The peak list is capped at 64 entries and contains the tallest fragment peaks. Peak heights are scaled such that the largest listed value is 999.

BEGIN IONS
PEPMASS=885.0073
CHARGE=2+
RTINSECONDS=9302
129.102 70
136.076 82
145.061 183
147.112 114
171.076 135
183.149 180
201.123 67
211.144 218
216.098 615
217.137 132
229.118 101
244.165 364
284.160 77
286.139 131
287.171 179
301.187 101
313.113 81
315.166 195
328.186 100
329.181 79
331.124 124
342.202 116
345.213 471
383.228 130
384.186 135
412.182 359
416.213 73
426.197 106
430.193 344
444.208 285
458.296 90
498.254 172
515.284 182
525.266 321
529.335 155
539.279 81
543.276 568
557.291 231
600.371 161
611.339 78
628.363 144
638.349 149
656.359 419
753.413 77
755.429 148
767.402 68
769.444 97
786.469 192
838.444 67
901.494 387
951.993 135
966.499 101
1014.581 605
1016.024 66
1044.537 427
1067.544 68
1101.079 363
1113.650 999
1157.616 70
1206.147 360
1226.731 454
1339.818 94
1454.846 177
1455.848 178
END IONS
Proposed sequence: SGAVDLIVIDSVAALTPK [very strong]
Modifications: none
Elemental formula: C79H137N19O26
Precursor mass error: +1.0 ppm
Matched intensity: 69%
Backbone bonds with an ion: 15 of 17
Order not fixed by the main ion series: S1-G2, S11-V12
Interpreted peaks: y1-H2O at 129.102 | b2 at 145.061 | y1 at 147.112 | internal DL-CO at 201.123 | b3 at 216.098 | internal DL at 229.118 | y2 at 244.165 | internal AVD at 286.139 | a4 at 287.171 | b4 at 315.166 | y3-NH3 at 328.186 | internal SVAA at 329.181 | internal DLI at 342.202 | y3 at 345.213 | internal ALTP at 383.228 | b5-H2O at 412.182 | b5 at 430.193 | y4 at 458.296 | a6 at 515.284 | b6-H2O at 525.266 | y5 at 529.335 | b6 at 543.276 | y6 at 600.371 | a7 at 628.363 | b7-H2O at 638.349 | b7 at 656.359 | b8 at 755.429 | y8-NH3 at 769.444 | y8 at 786.469 | y9 at 901.494 | y10 at 1014.581 | y11 at 1113.650 | y12 at 1226.731 | y13 at 1339.818 | y14 at 1454.846 | y14 13C at 1455.848

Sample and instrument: Experimental condition: organism: microbial mat metagenome (Epsilon- and Gammaproteobacteria); material: filamentous microbial biofilm; setting: shallow-water marine gas vent, about 3 m depth; extract: total protein, Laemmli buffer and urea, in-gel trypsin digest; method: label-free nanoLC-MS/MS, C18, Q Exactive HF, data-dependent acquisition. The protein sample was treated with trypsin for digestion.